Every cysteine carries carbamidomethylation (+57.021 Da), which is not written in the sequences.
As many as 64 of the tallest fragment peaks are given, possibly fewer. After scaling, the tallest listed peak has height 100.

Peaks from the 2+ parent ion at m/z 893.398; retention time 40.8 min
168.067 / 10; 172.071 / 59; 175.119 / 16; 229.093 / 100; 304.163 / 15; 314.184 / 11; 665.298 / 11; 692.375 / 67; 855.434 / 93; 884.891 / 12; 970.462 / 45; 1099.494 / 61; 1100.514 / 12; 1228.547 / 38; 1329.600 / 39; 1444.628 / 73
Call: NGGIDTEEDYPYKER
Probability correct: 0.99
Mods: none | Neutral mass: 1784.781 Da
Fragment assignments: 175.119 [y1], 304.163 [y2], 692.375 [y5], 855.434 [y6], 970.462 [y7], 1099.494 [y8], 1228.547 [y9], 1329.600 [y10], 665.298 [y10²⁺], 1444.628 [y11], 172.071 [b2], 229.093 [b3], 884.891 [precursor-NH3²⁺]

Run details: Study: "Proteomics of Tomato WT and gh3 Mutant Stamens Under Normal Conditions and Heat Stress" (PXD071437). The sample was sourced from Solanum lycopersicum. Recorded for this sample: strain: Micro-Tom; material: stamens from 10 mm floral buds. Proteins were digested with trypsin. Instrument of acquisition: Q Exactive.